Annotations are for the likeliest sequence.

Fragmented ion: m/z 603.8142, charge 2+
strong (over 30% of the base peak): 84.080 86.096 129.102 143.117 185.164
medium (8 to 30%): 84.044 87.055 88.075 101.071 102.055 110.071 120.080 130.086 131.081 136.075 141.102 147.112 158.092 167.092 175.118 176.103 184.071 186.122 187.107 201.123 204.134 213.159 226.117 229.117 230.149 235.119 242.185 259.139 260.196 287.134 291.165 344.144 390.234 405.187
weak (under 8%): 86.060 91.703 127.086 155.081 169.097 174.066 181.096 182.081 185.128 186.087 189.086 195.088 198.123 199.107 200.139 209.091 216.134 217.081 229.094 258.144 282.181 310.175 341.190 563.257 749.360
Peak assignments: no ion series assigned
Proposed peptide: unidentified
Precursor neutral mass: 1205.614 Da

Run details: Sample details: genotype: wild type. Protease for the digest: trypsin. Ion dissociation was performed by HCD.